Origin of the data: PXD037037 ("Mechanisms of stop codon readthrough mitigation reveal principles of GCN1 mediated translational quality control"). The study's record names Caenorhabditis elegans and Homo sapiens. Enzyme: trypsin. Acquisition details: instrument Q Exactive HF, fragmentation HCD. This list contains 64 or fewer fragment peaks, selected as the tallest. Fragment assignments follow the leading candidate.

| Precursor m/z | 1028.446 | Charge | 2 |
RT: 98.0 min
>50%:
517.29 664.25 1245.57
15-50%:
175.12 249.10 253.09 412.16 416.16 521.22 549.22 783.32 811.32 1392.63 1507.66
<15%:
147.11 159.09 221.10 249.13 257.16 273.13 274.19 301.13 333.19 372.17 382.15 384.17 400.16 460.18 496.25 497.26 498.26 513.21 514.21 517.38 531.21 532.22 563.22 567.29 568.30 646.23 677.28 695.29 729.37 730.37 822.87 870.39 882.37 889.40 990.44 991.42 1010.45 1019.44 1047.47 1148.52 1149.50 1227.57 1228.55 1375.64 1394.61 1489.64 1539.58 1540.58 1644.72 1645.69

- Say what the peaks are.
  159.09 is immonium W | 175.12 is y1 | 221.10 is a2 | 249.10 is b2 | 253.09 is HD internal | 257.16 is y2-NH3 | 273.13 is HY-CO internal | 274.19 is y2 | 301.13 is HY internal | 384.17 is a3 | 400.16 is HDF internal | 412.16 is b3 | 416.16 is YHD internal | 517.29 is y4 | 521.22 is a4 | 531.21 is b4-H2O | 549.22 is b4 | 563.22 is YHDF internal | 646.23 is b5-H2O | 664.25 is b5 | 729.37 is y6 | 783.32 is a6 | 811.32 is b6 | 822.87 is y14 2+ | 889.40 is y7 | 990.44 is y8 | 1019.44 is precursor-H2O 2+ | 1047.47 is y9 | 1148.52 is y10 | 1228.55 is y11-NH3 | 1245.57 is y11 | 1392.63 is y12 | 1507.66 is y13 | 1644.72 is y14

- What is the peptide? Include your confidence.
  (pyro)-QHYHDFPTGTC(cam)PDGWVR 0.99

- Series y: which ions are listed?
  y1, y2, y4, y6, y7, y8, y9, y10, y11, y12, y13 and y14.

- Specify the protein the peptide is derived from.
  C-type lectin domain-containing protein (clec-266, H2KZ07, Caenorhabditis elegans), residues 84 to 100.

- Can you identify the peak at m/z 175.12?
  The ion at m/z 175.12 is y1, corresponding to the last residue (R), charge 1+.

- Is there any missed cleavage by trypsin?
  None present.